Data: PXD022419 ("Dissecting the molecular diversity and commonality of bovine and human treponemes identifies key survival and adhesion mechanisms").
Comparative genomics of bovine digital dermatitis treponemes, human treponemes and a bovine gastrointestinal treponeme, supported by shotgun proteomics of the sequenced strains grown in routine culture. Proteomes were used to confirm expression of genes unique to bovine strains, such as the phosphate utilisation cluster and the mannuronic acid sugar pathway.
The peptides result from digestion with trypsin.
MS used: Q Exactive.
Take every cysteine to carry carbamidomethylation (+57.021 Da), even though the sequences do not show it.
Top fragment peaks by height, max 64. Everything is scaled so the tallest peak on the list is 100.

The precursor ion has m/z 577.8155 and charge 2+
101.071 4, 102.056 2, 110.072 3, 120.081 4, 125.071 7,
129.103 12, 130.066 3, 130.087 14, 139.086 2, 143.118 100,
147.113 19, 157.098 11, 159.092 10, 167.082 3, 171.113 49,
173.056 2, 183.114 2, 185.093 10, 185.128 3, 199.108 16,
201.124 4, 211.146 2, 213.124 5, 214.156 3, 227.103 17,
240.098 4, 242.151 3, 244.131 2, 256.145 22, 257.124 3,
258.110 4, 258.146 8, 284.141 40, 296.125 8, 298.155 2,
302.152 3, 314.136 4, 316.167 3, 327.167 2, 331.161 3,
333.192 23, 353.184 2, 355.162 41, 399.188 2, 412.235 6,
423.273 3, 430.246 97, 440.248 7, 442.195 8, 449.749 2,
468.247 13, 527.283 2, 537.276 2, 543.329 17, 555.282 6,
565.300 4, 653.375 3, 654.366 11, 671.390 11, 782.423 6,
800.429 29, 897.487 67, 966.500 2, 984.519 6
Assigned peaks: y1 at 147.113, y2 at 333.192, y3 at 430.246, y4 at 543.329, y5 at 671.390, y6 at 800.429, y7 at 897.487, y8 at 984.519, b2 at 171.113, b3 at 258.146, y1-H2O at 129.103, y1-NH3 at 130.087, y2-NH3 at 316.167, y3-H2O at 412.235, y5-NH3 at 654.366, y6-H2O at 782.423, y8-H2O at 966.500, a2 at 143.118, int SP-CO at 157.098, int SP-H2O at 167.082, int LS-H2O at 183.114, int SP at 185.093, int PE-CO at 199.108, int LS at 201.124, int LP at 211.146, int QL-CO at 214.156, int PE at 227.103, int EQ-H2O at 240.098, int QL at 242.151, int PW-CO at 256.145, int EQ at 258.110, int PW at 284.141, int SPE-H2O at 296.125, int SPE at 314.136, int PEQ at 355.162, int SPEQ at 442.195, int PEQL at 468.247, int PEQLP at 565.300, Imm-Q at 101.071, Imm-E at 102.056, Imm-W at 159.092
Best hit: GLSPEQLPWK (99%)
Monoisotopic mass: 1153.6132 Da
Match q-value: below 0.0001
Measured neutral mass: 1153.616 Da
Stretches of unproven order: G1-L2